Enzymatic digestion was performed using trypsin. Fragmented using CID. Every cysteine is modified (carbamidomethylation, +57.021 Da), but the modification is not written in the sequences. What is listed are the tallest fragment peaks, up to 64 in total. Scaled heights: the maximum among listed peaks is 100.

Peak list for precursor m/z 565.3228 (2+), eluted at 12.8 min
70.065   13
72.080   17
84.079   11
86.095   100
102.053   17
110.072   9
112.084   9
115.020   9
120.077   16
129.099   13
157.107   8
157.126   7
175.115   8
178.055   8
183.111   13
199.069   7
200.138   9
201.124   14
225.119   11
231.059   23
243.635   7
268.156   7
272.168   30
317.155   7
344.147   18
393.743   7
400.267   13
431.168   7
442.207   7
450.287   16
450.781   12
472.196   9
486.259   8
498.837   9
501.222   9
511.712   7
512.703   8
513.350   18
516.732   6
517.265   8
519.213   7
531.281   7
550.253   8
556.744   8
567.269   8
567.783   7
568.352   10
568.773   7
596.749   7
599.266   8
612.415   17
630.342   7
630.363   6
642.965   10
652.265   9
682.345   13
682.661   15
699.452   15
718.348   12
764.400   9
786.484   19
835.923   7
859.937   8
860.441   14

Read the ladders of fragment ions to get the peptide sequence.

The precursor's neutral mass is 1128.631 Da, given m/z 565.3228 and charge 2+.

With water plus a proton (19.018) as the starting point, the y ladder from the C-terminus reads:
y2 272.168: +253.150 = a mass that would fit P + R
y3 400.267: +128.099 = K
y4 513.350: +113.083 = L/I
y5 612.415: +99.065 = V
y6 699.452: +87.037 = S
y7 786.484: +87.032 = S
From: last y ion; to: whole peptide (MH+); difference: 343.15 = residues not identified by this step

From the N-terminus, the b series, with one proton (1.007) as its origin:
b2 231.059: +230.052 = possibly D + D
b3 344.147: +113.088 = L/I

Combined: <gap 230.052>LSSVLK<gap 253.150>. These steps give only the mass of each gap. L = Leu or Ile.

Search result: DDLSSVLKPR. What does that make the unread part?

DD accounts for the 230.052 gap (calc. 230.054).
PR accounts for the 253.150 gap (calc. 253.154).
Calculated mass 1128.614 Da; observed 1128.631 Da.

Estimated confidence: confident, 99%
Assignments: imm. L/I 86.095, y2 272.168, b2 231.059, y7 786.484, b3 344.147, y4 513.350, imm. V 72.080, y5 612.415, y8++ 450.287, y6 699.452, int LS 201.124, y3 400.267, imm. P 70.065, int LS-H2O 183.111, y1-H2O 157.107, b6-H2O 599.266, y7++ 393.743